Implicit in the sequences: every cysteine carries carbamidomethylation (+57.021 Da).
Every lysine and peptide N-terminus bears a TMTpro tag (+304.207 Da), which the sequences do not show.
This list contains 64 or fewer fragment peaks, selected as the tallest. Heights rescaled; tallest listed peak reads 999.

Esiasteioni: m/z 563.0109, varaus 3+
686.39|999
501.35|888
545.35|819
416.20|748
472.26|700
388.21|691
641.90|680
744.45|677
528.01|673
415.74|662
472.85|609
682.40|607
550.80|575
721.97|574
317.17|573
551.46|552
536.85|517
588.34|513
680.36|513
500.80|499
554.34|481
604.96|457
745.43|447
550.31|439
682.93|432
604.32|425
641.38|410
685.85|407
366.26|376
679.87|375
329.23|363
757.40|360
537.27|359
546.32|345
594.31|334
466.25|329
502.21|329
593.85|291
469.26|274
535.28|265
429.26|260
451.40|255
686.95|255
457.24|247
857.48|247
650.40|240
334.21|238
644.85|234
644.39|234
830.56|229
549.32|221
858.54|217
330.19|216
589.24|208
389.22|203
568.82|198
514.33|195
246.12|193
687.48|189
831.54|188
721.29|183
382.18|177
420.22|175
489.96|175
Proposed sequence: LGANAVIGVSLAAAR [firm]
PTMs: only the fixed ones | Precursor error: -0.3 ppm | Protein match: Enolase (eno, A0A291QCA6) | Taxon: Streptomyces formicae
Assignments:
246.12  y2
317.17  y3
388.21  y4
389.22  y4 isotope
420.22  y9-H2O++
429.26  y9++
457.24  b2-H2O
472.26  b7++
500.80  b8++
501.35  y5
502.21  y5 isotope
514.33  y11++
550.80  b9++
588.34  y6
589.24  y6 isotope
593.85  b10++
650.40  b11++
686.39  b12++
721.29  b13++
744.45  y8
830.56  b6
857.48  y9

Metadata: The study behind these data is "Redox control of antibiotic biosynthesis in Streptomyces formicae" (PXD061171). Species sampled: Streptomyces formicae. Recorded for this sample: material: whole-cell biomass; medium: SFM agar; time: 5 days growth. The protease used was trypsin. Spectra were acquired by CID fragmentation; the instrument was Orbitrap Eclipse. Low-resolution MS/MS; allow 0.5 m/z on fragment masses.